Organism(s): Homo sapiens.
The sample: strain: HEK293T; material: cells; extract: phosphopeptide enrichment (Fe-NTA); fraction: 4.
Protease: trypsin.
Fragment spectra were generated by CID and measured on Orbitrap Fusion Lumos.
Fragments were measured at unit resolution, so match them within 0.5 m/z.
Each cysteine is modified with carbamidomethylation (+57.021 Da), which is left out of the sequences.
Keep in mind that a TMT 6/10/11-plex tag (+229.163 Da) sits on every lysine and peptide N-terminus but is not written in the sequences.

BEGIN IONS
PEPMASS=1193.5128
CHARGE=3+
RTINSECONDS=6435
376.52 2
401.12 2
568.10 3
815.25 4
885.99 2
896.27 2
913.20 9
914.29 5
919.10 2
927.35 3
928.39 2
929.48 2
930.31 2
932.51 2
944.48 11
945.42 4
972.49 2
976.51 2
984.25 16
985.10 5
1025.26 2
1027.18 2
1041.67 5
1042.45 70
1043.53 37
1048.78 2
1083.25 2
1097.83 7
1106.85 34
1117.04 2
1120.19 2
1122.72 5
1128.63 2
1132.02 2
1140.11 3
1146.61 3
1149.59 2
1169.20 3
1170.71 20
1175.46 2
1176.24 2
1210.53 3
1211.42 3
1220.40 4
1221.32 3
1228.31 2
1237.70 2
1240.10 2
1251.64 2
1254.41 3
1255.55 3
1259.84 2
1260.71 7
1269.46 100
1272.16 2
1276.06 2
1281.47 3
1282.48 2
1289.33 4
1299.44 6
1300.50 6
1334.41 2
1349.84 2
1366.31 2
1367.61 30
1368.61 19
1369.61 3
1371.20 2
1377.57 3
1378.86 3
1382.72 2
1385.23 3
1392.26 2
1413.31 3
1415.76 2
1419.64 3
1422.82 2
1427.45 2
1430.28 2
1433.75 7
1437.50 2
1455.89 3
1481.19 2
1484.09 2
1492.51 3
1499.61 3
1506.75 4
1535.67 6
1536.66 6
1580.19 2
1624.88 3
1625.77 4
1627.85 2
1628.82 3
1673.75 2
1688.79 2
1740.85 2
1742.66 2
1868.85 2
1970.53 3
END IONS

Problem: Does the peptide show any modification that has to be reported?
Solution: Yes. Modification(s): phosphorylation on S3 and phosphorylation on S26.

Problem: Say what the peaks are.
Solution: 401.12 (y_3 +PER), 568.10 (y_4 +S(ph)), 913.20 (y_7 +DET), 984.25 (y_8 +A), 1299.44 (y_11 +ESV), 1499.61 (y_13 +SL), 976.51 (y_17^2), 1106.85 (y_19^2 +PY), 1269.46 (y_22^2 +PDL), 1042.45 (b_7), 1254.41 (b_9 +PD), 1367.61 (b_10 +L), 1627.85 (b_12 +PY), 1742.66 (b_13 +D), 1281.47 (y_11-H2O), 927.35 (y_17-H3PO4^2), 1433.75 (y_26-H3PO4^2), 944.48 (b_7-H3PO4 or b_14-H2O^2), 914.29 (y_7 13C), 985.10 (y_8 13C), 1043.53 (b_7 13C), 1282.48 (y_11-H2O 13C), 1300.50 (y_11 13C), 1368.61 (b_10 13C), 1628.82 (b_12 13C)

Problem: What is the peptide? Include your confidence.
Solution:
1. FAS(ph)AENIPDLPYDYSSSLESVADETS(ph)PER	90%
2. FAS(ph)AENIPDLPYDYSSSLESVADET(ph)SPER	5%
The doubt is over which residue is modified.